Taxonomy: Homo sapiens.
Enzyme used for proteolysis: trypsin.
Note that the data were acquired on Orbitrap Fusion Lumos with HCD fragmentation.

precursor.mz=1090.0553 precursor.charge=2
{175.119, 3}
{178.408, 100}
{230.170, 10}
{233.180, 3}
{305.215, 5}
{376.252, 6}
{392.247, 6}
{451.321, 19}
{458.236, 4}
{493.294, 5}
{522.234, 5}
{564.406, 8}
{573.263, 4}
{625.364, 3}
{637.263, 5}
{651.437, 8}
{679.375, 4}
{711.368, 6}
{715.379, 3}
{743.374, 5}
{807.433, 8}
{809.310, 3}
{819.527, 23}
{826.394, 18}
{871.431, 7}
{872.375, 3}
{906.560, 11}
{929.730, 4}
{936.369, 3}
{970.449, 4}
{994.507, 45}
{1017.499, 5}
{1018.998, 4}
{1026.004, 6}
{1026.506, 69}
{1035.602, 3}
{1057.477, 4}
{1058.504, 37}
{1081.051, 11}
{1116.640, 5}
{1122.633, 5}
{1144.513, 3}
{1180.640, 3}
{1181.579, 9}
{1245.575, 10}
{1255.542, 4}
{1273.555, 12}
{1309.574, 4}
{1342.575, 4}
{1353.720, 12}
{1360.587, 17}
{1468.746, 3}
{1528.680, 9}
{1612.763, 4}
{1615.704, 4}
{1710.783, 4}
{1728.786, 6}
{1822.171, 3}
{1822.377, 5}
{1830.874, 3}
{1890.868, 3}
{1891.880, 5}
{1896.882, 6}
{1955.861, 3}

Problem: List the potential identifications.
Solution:
- [+304.2071]-STSMDSGSSESPASLK[+304.2071] | confident

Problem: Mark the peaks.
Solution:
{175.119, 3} [n/a]
{178.408, 100} [n/a]
{230.170, 10} [n/a]
{233.180, 3} [n/a]
{305.215, 5} [cleaved tag]
{376.252, 6} [n/a]
{392.247, 6} [b1]
{451.321, 19} [y1]
{458.236, 4} [n/a]
{493.294, 5} [b2]
{522.234, 5} [n/a]
{564.406, 8} [y2]
{573.263, 4} [n/a]
{625.364, 3} [n/a]
{637.263, 5} [n/a]
{651.437, 8} [y3]
{679.375, 4} [n/a]
{711.368, 6} [b4]
{715.379, 3} [n/a]
{743.374, 5} [n/a]
{807.433, 8} [n/a]
{809.310, 3} [n/a]
{819.527, 23} [y5]
{826.394, 18} [b5]
{871.431, 7} [n/a]
{872.375, 3} [n/a]
{906.560, 11} [y6]
{929.730, 4} [n/a]
{936.369, 3} [n/a]
{970.449, 4} [b7]
{994.507, 45} [n/a]
{1017.499, 5} [n/a]
{1018.998, 4} [n/a]
{1026.004, 6} [n/a]
{1026.506, 69} [n/a]
{1035.602, 3} [y7]
{1057.477, 4} [b8]
{1058.504, 37} [n/a]
{1081.051, 11} [precursor-H2O^2]
{1116.640, 5} [n/a]
{1122.633, 5} [y8]
{1144.513, 3} [b9]
{1180.640, 3} [n/a]
{1181.579, 9} [n/a]
{1245.575, 10} [n/a]
{1255.542, 4} [b10-H2O]
{1273.555, 12} [b10]
{1309.574, 4} [n/a]
{1342.575, 4} [b11-H2O]
{1353.720, 12} [y11]
{1360.587, 17} [b11]
{1468.746, 3} [y12]
{1528.680, 9} [b13]
{1612.763, 4} [n/a]
{1615.704, 4} [b14]
{1710.783, 4} [b15-H2O]
{1728.786, 6} [b15]
{1822.171, 3} [n/a]
{1822.377, 5} [n/a]
{1830.874, 3} [n/a]
{1890.868, 3} [n/a]
{1891.880, 5} [n/a]
{1896.882, 6} [n/a]
{1955.861, 3} [n/a]

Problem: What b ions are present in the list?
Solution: b1, b2, b4, b5, b7, b8, b9, b10, b11, b13, b14 and b15.

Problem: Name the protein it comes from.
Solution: Intersectin-1 (ITSN1, Q15811), residues 976 to 991.

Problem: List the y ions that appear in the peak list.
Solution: y1, y2, y3, y5, y6, y7, y8, y11 and y12.